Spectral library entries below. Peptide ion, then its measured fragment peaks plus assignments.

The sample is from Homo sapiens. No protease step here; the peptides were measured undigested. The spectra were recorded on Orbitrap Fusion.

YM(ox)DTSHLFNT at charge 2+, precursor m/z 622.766
120.065	10 (y1),
120.080	20 (imm(F)),
136.075	100 (imm(Y)),
147.044	5,
173.481	10,
216.098	22 (y2-H2O),
217.081	23 (y2-NH3),
219.112	22,
225.098	6 (internal-SH),
230.081	95,
234.108	12 (y2),
247.108	15 (b2-CH4SO),
262.118	8 (internal-FN),
263.069	5 (internal-M(ox)D),
311.106	15 (b2),
326.146	9 (internal-TSH),
338.181	8 (internal-SHL),
362.141	14,
400.682	7,
413.178	11,
418.683	6,
423.163	10,
426.132	5 (b3),
432.681	10 (b7^2+),
439.230	7 (internal-TSHL),
441.173	36 (internal-DTSH),
524.208	6,
526.263	16,
531.733	11,
554.257	44,
588.206	8,
614.210	6 (b5),
631.319	6 (y5),
637.295	10,
669.264	9,
687.274	29 (b6-CH4SO),
700.342	7 (y6-H2O),
701.322	35 (y6-NH3),
718.352	7 (y6),
723.276	15 (a6),
733.261	19 (b6-H2O),
751.272	72 (b6),
772.365	12,
784.364	8,
787.374	6,
800.358	15 (b7-CH4SO),
815.369	21,
816.353	13,
836.360	16 (a7),
848.359	7,
864.356	30 (b7),
899.392	10,
917.399	10 (y8-NH3),
919.433	7,
934.426	28 (y8),
947.426	9 (b8-CH4SO),
962.400	9,
963.387	8,
983.422	6 (a8),
1011.421	11 (b8),
1017.461	9 (y9-CH4SO),
1062.469	6,
1064.442	6 (y9-NH3),
1081.462	13 (y9)
Match probability: 99%

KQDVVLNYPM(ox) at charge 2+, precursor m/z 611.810
113.606	2,
121.881	2,
129.102	7,
134.132	2,
136.075	8 (imm(Y)),
149.045	2,
166.053	16 (y1),
171.964	2,
172.562	2,
173.483	13,
198.106	3,
221.084	4,
239.095	9,
263.106	100 (y2),
278.900	3,
285.010	7,
286.009	2,
299.061	10,
343.163	4 (internal-QDV),
355.070	43,
388.555	4,
397.207	19,
420.991	6,
426.170	11 (y3),
471.254	4 (b4),
516.117	4,
570.326	11 (b5),
601.109	7,
683.406	9 (b6),
705.829	5,
713.127	51,
780.423	5 (b7-NH3),
797.454	11 (b7),
960.518	16 (b8)
Match probability: 99%

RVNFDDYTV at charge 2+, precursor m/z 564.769
118.086	6 (y1),
120.081	4 (imm(F)),
136.076	15 (imm(Y)),
157.097	1,
157.133	1,
159.091	2,
173.128	4,
173.484	3,
185.092	2,
191.117	2,
201.123	3 (y2-H2O),
202.084	1,
205.118	1,
211.155	1,
214.053	2,
219.134	9 (y2),
249.090	1,
256.177	2 (b2),
299.102	1,
341.143	2,
370.219	2 (b3),
429.170	1,
454.227	2,
489.292	2 (a4),
517.288	3 (b4),
534.313	1,
555.762	2 (parent-H2O^2+),
606.285	1,
615.289	3 (b5-NH3),
621.273	1,
628.307	1,
632.313	12 (b5),
640.328	1,
675.356	5,
677.322	2,
698.277	2,
719.368	1,
729.329	2 (b6-H2O),
730.317	4 (b6-NH3),
747.341	100 (b6),
757.345	4,
764.361	2,
782.363	5,
795.405	2,
811.364	2,
824.412	3,
833.413	2,
861.402	4,
863.419	1,
864.406	4,
872.382	1,
881.432	24,
882.407	5 (a7),
896.634	1,
910.406	32 (b7),
925.404	2,
939.425	2,
943.425	4,
967.428	5,
983.456	11 (a8),
993.438	8 (b8-H2O),
1011.452	8 (b8),
1012.438	2,
1064.505	2
Match probability: 99%